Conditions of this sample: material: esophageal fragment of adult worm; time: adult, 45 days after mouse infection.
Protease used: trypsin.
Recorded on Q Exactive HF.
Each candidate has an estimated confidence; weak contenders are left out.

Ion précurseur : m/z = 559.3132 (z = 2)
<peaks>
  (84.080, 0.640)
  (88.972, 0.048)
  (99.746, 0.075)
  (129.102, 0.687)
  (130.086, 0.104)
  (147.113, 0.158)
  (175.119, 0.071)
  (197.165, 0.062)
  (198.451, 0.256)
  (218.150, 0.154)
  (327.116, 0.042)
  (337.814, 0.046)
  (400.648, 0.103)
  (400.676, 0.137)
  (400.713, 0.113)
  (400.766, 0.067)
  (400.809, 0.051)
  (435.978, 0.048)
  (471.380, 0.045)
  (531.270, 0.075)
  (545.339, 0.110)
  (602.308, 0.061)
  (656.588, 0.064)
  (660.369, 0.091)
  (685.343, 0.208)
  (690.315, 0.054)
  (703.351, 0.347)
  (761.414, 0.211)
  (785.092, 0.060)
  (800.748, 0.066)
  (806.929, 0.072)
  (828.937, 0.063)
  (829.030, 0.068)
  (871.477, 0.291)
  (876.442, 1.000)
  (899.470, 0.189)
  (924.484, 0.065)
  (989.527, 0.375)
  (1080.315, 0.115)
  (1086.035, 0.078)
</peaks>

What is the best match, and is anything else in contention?
KIDTDEIKR
Confidence: 0.99

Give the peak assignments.
84.08 -> immonium K-NH3, 175.12 -> y1, 545.34 -> y4, 660.37 -> y5, 761.41 -> y6, 876.44 -> y7, 989.53 -> y8

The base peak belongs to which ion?
At m/z 876.442: y7, corresponding to the last 7 residues (DTDEIKR), charge 1+.